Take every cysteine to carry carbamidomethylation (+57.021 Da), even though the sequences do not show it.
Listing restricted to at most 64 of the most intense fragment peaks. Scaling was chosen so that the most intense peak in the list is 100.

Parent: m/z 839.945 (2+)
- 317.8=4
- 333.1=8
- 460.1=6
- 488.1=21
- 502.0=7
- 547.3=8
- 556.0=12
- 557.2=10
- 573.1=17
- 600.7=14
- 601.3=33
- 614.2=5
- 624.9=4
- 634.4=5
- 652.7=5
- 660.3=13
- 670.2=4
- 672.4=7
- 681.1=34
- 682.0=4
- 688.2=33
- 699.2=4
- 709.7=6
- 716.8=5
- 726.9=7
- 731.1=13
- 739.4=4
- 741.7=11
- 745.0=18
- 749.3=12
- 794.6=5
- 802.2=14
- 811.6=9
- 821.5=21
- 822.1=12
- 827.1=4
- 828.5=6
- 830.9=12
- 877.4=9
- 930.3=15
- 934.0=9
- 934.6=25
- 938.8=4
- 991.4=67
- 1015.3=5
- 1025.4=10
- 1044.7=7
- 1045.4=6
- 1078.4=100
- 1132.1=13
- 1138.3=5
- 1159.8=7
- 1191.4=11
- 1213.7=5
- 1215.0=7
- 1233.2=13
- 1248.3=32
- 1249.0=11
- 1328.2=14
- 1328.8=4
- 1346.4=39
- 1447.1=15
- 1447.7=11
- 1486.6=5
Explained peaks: 317.8 -> b3; 333.1 -> y3; 460.1 -> a5; 488.1 -> b5; 547.3 -> y5; 573.1 -> a6; 601.3 -> b6; 624.9 -> y13++; 660.3 -> a7; 670.2 -> b7-H2O; 681.1 -> y14++; 688.2 -> b7; 731.1 -> y7-H2O or y15++; 745.0 -> b8; 749.3 -> y7; 802.2 -> b9; 830.9 -> precursor-H2O++; 877.4 -> y8; 930.3 -> b10; 991.4 -> y10; 1045.4 -> b11; 1078.4 -> y11; 1132.1 -> b12; 1191.4 -> y12; 1233.2 -> b13; 1248.3 -> y13; 1346.4 -> b14; 1447.7 -> b15; 1486.6 -> b16-H2O
Peptide: AFVLGISGGQDSTLTGR
Certainty: confident
Close rivals: none
Mods: none; Chemical formula: C72H119N21O25; Monoisotopic mass: 1677.8686 Da; Explained intensity: 66%; Cleavages seen: 13 of 16; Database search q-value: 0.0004; Protein: NH(3)-dependent NAD(+) synthetase (nadE, A0A2T5IMI2); Location: 43-59; Residues whose order the peaks leave open: A1-V3, G16-R17

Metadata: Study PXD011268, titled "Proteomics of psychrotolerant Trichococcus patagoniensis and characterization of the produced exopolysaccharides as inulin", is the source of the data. Taxonomy: Trichococcus patagoniensis. The digestion used trypsin. The spectra come from LTQ Orbitrap, and fragmentation was by CID. Low-resolution MS/MS; allow 0.5 m/z on fragment masses.